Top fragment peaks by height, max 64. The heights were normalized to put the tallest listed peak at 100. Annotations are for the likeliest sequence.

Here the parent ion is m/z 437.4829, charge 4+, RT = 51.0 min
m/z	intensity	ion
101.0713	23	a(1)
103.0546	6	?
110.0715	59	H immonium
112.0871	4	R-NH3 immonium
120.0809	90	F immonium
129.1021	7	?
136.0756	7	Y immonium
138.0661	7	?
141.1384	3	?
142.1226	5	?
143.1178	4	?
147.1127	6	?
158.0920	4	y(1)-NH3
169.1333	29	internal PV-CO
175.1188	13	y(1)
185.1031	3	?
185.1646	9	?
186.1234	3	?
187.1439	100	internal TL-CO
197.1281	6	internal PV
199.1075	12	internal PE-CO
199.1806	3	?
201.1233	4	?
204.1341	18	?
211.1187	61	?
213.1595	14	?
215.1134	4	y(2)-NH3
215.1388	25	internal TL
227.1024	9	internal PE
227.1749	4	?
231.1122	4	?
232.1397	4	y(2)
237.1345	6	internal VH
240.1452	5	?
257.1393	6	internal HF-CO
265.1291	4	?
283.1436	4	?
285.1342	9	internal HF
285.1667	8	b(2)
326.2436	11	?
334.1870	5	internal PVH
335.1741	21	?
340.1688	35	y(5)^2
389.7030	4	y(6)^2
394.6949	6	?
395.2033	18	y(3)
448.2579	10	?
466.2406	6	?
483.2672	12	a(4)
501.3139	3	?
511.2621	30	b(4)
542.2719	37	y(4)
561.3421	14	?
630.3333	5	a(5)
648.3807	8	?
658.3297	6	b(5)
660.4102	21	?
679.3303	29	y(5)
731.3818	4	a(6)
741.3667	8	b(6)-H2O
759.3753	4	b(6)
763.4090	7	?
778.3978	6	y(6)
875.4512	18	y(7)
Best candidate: (cam)-ARPEFTLPVHFYGR
Conf.: 70%
Precursor neutral mass: 1745.902 Da

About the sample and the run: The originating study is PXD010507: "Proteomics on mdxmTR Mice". Source organism: Mus musculus. The sample: strain: mdxmTR; material: skeletal muscle. Peptides were generated by digestion with trypsin. Mass spectrometer used: Q Exactive.